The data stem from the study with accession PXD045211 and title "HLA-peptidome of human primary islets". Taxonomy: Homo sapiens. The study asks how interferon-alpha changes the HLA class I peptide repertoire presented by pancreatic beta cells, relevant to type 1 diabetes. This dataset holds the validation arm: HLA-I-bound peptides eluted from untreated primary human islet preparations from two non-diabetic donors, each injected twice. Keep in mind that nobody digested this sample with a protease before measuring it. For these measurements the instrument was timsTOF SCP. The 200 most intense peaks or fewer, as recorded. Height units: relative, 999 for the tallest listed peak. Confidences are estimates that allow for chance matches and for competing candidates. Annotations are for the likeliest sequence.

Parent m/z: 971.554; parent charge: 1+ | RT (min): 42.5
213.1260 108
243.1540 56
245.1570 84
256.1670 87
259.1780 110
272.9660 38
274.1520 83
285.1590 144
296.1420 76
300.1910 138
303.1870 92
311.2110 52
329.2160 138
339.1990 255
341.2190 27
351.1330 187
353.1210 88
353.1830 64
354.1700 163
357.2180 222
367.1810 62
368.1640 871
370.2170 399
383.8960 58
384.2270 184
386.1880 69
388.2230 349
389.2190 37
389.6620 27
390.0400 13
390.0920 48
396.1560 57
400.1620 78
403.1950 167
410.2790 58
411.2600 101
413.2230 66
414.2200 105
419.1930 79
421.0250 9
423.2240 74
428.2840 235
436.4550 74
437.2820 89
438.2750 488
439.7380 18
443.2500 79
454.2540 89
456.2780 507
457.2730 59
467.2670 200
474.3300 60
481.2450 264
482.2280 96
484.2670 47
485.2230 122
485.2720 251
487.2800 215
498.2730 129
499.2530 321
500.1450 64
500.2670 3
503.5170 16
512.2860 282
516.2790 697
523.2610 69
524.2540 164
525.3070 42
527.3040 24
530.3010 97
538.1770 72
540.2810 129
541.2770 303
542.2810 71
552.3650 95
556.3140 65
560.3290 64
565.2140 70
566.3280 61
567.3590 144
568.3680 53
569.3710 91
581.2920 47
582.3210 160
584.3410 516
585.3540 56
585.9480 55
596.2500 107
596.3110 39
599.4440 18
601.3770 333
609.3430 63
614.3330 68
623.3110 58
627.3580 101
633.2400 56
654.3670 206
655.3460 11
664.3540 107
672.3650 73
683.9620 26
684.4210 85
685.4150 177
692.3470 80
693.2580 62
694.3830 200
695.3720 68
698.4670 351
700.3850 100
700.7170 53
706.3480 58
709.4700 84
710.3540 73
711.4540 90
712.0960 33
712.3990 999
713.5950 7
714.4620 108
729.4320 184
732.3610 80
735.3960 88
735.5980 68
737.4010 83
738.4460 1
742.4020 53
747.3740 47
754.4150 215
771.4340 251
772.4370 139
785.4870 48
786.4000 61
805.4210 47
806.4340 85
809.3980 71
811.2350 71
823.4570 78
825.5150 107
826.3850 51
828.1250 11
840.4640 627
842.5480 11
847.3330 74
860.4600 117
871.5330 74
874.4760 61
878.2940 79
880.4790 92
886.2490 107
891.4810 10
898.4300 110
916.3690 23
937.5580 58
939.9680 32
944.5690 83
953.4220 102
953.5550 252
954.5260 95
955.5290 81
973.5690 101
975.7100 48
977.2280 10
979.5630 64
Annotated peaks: [(256.1670, "internal-VGV"), (285.1590, "internal-GVQ"), (300.1910, "b3+"), (329.2160, "a4+"), (339.1990, "b4-H2O+"), (357.2180, "b4+"), (384.2270, "internal-VGVQ"), (388.2230, "y3+"), (428.2840, "a5+"), (438.2750, "b5-H2O+"), (456.2780, "b5+"), (498.2730, "y4-H2O+"), (499.2530, "y4-NH3+"), (516.2790, "y4+"), (566.3280, "b6-H2O+"), (584.3410, "b6+"), (585.3540, "b6+ isotope"), (655.3460, "y6-NH3+"), (672.3650, "y6+"), (694.3830, "b7-H2O+"), (695.3720, "b7-NH3+"), (712.3990, "b7+"), (754.4150, "y7-NH3+"), (771.4340, "y7+"), (772.4370, "y7+ isotope"), (840.4640, "b8+"), (953.5550, "p-H2O+"), (954.5260, "p-NH3+"), (955.5290, "p-NH3+ isotope")]
Peptide call: SLVGVQQQL 0.99
Bonds covered: 7 of 8
Taxon: Homo sapiens
Precursor neutral mass: 970.547 Da
Order not shown by the fragments: S1-L2